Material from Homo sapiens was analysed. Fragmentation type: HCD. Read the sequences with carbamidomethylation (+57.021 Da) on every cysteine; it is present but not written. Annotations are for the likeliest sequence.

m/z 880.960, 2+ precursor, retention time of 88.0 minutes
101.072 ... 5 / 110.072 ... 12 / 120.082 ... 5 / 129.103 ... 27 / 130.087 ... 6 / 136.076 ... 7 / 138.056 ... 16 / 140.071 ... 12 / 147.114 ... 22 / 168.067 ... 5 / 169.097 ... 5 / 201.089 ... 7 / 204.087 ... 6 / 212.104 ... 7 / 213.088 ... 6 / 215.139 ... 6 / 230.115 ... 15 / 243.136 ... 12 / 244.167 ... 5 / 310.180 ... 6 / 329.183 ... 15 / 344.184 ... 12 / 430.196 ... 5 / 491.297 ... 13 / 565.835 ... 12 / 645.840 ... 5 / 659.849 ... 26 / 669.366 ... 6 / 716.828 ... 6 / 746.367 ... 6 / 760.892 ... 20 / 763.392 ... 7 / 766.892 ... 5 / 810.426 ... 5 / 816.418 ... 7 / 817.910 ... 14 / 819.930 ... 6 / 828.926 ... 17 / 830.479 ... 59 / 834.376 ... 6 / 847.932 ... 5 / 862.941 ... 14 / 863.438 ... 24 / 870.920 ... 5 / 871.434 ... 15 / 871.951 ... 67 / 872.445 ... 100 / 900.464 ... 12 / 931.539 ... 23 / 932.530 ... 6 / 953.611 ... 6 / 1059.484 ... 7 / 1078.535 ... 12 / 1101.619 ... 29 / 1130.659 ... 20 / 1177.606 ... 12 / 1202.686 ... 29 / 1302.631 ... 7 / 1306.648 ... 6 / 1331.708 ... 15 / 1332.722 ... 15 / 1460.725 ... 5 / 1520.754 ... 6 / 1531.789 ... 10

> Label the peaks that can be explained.
101.072 -> a1 | 129.103 -> y1-H2O | 130.087 -> y1-NH3 | 147.114 -> y1 | 201.089 -> int AE | 212.104 -> b2-H2O | 213.088 -> b2-NH3 | 215.139 -> int LT | 230.115 -> b2 | 243.136 -> int LE | 344.184 -> int LET | 430.196 -> b4 | 491.297 -> y4 | 830.479 -> y7 | 871.951 -> p-H2O(2+) | 872.445 -> p-NH3(2+) | 931.539 -> y8 | 1101.619 -> y10 | 1202.686 -> y11 | 1331.708 -> y12 | 1332.722 -> y12 iso1 | 1531.789 -> y14

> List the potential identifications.
QTAEETGLTPLETSRK
Chance of being right: 0.98

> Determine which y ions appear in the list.
y1, y4, y7, y8, y10, y11, y12 and y14.